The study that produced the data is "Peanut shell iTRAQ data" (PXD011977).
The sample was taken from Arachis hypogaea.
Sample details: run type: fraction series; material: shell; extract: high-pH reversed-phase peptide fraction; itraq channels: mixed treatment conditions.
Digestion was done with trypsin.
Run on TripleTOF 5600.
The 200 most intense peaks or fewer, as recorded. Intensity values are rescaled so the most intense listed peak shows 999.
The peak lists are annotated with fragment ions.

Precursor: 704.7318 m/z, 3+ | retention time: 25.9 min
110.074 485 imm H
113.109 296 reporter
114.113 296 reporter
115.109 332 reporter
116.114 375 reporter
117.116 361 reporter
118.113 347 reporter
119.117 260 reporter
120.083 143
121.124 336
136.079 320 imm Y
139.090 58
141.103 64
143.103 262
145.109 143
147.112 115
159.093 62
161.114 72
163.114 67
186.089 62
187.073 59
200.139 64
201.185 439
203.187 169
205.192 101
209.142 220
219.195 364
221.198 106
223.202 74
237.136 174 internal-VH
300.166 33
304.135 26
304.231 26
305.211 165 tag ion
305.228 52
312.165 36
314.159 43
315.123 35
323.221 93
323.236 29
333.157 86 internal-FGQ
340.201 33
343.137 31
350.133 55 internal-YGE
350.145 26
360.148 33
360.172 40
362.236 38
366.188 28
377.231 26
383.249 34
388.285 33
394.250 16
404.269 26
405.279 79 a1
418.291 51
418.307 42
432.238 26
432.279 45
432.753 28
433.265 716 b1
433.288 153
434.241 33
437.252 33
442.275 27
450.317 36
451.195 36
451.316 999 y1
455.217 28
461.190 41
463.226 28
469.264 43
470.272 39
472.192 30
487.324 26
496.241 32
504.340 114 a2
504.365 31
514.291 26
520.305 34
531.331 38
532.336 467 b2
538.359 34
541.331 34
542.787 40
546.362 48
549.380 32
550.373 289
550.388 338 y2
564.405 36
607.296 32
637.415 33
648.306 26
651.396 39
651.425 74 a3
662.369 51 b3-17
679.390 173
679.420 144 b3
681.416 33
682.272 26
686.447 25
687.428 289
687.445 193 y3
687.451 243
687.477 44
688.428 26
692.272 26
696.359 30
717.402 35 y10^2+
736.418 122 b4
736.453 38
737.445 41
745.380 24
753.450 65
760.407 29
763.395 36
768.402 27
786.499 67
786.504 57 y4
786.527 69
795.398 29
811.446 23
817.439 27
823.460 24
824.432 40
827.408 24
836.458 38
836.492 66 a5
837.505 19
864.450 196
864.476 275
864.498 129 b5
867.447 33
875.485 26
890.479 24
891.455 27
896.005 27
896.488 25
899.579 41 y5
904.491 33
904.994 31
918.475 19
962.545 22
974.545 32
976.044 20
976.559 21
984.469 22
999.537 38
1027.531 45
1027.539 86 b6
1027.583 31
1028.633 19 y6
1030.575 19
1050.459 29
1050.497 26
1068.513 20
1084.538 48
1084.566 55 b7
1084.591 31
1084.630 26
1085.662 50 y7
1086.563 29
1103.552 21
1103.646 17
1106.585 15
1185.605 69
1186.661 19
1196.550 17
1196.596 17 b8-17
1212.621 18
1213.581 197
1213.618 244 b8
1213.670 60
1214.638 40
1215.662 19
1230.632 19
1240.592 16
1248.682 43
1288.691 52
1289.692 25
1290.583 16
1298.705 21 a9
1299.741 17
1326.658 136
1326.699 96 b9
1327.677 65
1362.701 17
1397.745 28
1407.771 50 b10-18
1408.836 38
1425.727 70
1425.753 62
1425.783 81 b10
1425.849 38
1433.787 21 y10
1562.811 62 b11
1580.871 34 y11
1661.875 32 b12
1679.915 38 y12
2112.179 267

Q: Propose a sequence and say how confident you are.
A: [+304.2054]-QVFGQYGELVHVK[+304.2054], probability 99%

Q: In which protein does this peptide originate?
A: RRM domain-containing protein (Ahy_B04g069425, A0A444ZCM0), residues 315 to 327; it is shared, with other genes numbering 1.

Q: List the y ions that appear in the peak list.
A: y1, y2, y3, y4, y5, y6, y7, y10, y11 and y12.